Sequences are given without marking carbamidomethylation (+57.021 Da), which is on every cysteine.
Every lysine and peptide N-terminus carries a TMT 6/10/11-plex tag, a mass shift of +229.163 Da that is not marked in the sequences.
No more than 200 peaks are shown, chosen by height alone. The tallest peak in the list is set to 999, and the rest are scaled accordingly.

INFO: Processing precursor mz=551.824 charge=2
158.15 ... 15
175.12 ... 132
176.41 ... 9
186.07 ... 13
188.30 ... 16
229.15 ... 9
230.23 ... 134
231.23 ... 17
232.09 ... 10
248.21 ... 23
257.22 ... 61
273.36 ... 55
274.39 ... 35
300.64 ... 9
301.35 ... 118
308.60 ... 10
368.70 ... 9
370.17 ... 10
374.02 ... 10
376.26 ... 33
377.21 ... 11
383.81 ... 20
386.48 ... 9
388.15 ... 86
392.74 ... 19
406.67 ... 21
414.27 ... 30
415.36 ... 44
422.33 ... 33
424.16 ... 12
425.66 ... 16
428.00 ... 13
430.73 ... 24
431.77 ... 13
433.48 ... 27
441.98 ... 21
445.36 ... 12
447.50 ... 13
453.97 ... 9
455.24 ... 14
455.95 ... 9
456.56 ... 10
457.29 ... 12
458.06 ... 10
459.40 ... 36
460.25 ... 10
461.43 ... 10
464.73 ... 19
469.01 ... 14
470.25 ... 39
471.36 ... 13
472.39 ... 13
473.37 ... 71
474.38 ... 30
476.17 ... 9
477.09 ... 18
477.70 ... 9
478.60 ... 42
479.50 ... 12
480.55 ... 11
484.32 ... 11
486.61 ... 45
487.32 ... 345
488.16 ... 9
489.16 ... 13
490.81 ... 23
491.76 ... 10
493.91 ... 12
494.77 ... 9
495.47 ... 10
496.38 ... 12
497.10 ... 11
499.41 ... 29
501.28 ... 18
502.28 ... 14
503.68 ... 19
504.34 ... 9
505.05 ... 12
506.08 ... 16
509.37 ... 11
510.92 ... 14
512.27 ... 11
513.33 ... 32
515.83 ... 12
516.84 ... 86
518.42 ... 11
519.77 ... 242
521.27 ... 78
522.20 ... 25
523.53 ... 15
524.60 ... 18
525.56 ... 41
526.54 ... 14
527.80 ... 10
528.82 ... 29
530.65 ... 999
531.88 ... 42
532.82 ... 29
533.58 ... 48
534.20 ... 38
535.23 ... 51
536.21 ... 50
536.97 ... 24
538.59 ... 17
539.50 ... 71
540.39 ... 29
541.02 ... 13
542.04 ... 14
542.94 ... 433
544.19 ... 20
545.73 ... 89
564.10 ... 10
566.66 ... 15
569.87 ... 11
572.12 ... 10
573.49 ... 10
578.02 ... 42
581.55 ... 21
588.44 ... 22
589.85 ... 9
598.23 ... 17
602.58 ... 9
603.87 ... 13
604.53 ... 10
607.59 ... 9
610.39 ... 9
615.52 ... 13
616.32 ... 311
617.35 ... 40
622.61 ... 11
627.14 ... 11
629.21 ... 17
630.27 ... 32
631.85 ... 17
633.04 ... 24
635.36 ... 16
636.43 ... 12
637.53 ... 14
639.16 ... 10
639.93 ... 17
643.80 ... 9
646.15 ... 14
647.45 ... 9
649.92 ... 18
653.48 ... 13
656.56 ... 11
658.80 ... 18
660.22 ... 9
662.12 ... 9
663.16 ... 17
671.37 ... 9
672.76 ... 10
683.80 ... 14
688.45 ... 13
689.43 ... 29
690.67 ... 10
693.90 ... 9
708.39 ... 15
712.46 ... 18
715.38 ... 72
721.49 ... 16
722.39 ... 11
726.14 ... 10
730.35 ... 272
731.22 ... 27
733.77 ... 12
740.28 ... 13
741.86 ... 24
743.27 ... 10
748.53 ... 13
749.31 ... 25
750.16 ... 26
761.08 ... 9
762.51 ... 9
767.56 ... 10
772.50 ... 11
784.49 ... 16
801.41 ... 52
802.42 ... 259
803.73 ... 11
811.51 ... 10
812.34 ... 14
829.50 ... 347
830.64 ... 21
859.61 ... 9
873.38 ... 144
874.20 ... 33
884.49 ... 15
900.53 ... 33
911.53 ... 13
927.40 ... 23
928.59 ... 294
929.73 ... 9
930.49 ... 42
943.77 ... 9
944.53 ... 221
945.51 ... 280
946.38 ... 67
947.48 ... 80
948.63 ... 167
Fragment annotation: 175.12 = y1 +R; 616.32 = y5; 715.38 = y6 +V; 802.42 = y7 +S; 301.35 = b1 +A; 388.15 = b2 +S; 730.35 = b5 +VEN; 829.50 = b6 +V; 928.59 = b7 +V; 257.22 = y2-17; 459.40 = a3; 801.41 = a6; 900.53 = a7; 487.32 = y4 or b3; 542.94 = precursor-18^2; 617.35 = y5 iso1; 731.22 = b5 iso1; 830.64 = b6 iso1; 929.73 = b7 iso1
Plausible peptides:
1) ASVENVVR, confident, 99%
PTMs: only the fixed ones | Theoretical neutral mass: 1101.6345 Da | Cleavages seen: 6 of 7 | Protein's organism: Paratrimastix pyriformis

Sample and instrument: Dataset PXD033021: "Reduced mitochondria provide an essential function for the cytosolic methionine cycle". The sample originates from Paratrimastix pyriformis. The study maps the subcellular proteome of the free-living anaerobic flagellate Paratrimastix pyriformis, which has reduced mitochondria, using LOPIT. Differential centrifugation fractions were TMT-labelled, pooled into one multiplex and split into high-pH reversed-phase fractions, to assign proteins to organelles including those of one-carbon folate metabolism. Sample details: material: cells; tmt channels: differential centrifugation subcellular fractions (LOPIT). Proteins were proteolysed with trypsin. The measurements used Orbitrap Fusion as the mass spectrometer and CID for fragmentation. The fragment scans are low resolution (about ±0.5 m/z).